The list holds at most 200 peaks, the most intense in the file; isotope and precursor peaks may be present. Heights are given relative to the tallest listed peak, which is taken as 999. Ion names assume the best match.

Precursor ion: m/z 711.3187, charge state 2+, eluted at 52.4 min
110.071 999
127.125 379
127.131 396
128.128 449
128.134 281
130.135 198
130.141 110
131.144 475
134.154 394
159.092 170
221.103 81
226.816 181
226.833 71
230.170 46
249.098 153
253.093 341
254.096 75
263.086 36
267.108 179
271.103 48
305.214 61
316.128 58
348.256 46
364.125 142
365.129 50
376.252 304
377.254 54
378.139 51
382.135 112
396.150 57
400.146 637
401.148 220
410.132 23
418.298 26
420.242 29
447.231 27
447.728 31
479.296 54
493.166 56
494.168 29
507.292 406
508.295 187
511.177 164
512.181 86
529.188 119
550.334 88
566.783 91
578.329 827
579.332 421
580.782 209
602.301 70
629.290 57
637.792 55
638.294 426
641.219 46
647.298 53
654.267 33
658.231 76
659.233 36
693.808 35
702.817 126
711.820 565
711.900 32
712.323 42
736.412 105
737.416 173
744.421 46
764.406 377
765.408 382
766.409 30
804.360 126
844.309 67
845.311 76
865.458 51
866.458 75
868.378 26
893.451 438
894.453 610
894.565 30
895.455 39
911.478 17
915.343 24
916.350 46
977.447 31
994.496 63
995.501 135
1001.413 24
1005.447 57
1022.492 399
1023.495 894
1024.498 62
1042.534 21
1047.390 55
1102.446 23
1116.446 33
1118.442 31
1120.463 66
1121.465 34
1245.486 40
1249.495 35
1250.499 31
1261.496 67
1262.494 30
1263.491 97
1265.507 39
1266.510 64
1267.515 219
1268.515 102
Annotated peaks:
y2: 263.086
y3: 400.146
y4: 529.188
y5: 658.231
y6: 844.309
y7: 915.343
b1: 376.252
b2: 507.292
b3: 578.329
b4: 764.406
b5: 893.451
b6: 1022.492
b8^2+: 637.792
y3-H2O: 382.135
y4-H2O: 511.177
a1: 348.256
a2: 479.296
a3: 550.334
a4: 736.412
a5: 865.458
a6: 994.496
int EH-H2O: 249.098
int HD: 253.093
int EH: 267.108
int WE: 316.128
int EEH-H2O: 378.139
int EEH: 396.150
immonium H: 110.071
immonium W: 159.092
tag ion: 305.214
reporter ion: 127.125
reporter ion: 127.131
reporter ion: 128.128
reporter ion: 128.134
reporter ion: 130.135
reporter ion: 130.141
reporter ion: 131.144
reporter ion: 134.154
int HD 13C: 254.096
b1 13C: 377.254
y3 13C: 401.148
b2 13C: 508.295
y4-H2O 13C: 512.181
b3 13C: 579.332
y5 13C: 659.233
Peptide: (tmtpro)-AMAWEEHDE (almost certain)
Modifications: a TMTpro tag on the N-terminus
Calculated monoisotopic mass: 1420.6254 Da
Intensity explained: 61%
Backbone bonds with an ion: 8 of 8
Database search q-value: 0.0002
Neutral mass: 1420.623 Da
Residues the ladder does not order: none

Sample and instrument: Digestion enzyme: trypsin. Instrument used: Orbitrap Fusion Lumos.